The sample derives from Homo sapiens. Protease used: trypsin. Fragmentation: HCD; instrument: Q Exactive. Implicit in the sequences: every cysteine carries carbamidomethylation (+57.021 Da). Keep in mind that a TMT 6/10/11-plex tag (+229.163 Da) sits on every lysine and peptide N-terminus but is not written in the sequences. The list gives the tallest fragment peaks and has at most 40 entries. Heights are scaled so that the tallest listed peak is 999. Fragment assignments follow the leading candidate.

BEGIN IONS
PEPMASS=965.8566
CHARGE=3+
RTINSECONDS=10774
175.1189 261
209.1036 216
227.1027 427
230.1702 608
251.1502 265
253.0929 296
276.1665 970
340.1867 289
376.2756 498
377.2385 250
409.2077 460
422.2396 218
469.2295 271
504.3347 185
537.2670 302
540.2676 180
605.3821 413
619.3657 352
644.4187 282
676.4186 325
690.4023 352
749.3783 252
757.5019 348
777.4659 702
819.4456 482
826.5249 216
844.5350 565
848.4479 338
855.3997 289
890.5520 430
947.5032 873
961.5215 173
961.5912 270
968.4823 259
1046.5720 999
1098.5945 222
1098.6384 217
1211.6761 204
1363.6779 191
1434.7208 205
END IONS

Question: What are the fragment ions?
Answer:
m/z 175.1189: y(1)
m/z 276.1665: y(2)
m/z 749.3783: y(7)
m/z 848.4479: y(8)
m/z 1098.5945: y(10)
m/z 1211.6761: y(11)
m/z 377.2385: b(1)
m/z 619.3657: b(3)
m/z 690.4023: b(4)
m/z 819.4456: b(5)
m/z 947.5032: b(6)
m/z 1046.5720: b(7)
m/z 340.1867: internal-PEL
m/z 469.2295: internal-PELE
m/z 540.2676: internal-PELEA
m/z 230.1702: cleaved tag

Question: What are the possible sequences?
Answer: FIEAEQVPELEAVLHLVIASSDTR
Match probability: 99%